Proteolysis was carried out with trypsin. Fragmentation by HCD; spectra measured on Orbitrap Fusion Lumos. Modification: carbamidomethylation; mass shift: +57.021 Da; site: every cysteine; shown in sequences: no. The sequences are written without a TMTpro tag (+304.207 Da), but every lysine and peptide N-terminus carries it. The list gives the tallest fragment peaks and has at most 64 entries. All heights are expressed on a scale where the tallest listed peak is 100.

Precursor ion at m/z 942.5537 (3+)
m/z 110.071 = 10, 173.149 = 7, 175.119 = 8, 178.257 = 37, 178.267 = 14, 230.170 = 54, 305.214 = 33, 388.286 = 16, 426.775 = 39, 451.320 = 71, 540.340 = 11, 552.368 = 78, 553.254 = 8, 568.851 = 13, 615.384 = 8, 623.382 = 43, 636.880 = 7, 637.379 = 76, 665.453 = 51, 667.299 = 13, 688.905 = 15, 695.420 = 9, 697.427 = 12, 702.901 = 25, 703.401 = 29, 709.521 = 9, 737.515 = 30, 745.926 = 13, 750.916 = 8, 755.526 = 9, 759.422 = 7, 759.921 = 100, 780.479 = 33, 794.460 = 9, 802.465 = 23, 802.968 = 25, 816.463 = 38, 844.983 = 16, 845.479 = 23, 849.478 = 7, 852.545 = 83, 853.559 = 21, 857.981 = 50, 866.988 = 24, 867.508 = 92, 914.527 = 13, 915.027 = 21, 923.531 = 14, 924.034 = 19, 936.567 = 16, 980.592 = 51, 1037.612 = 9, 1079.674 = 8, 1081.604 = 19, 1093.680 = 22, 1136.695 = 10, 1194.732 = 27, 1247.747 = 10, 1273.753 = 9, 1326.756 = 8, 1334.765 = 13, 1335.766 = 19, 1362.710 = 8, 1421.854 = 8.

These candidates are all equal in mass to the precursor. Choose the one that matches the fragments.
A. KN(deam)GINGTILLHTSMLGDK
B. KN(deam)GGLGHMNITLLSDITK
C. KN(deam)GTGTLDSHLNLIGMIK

Pick B, KN(deam)GGLGHMNITLLSDITK. Matching b and y ions: 9 for A, 24 for B and 5 for C.

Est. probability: 99%
Peaks accounted for:
* 451.32 = y1+ +K
* 552.37 = y2+ +T
* 665.45 = y3+ +I
* 780.48 = y4+ +D
* 867.51 = y5+ +S
* 980.59 = y6+ +L
* 1093.68 = y7+ +L
* 1194.73 = y8+ +T
* 1421.85 = y10+ +NI
* 845.48 = y12++ +HM
* 737.52 = b1+ +K
* 852.55 = b2+ +N(deam)
* 426.78 = b2++
* 1079.67 = b5+ +GGL
* 540.34 = b5++
* 1136.70 = b6+ +G
* 568.85 = b6++
* 1273.75 = b7+ +H
* 637.38 = b7++
* 702.90 = b8++ +M
* 759.92 = b9++ +N
* 816.46 = b10++ +I
* 866.99 = b11++ +T
* 923.53 = b12++ +L
* 750.92 = b9-H2O++
* 857.98 = b11-H2O++
* 914.53 = b12-H2O++
* 709.52 = a1+
* 110.07 = immonium H
* 305.21 = cleaved tag
* 703.40 = b8++ iso1
* 915.03 = b12-H2O++ iso1
* 924.03 = b12++ iso1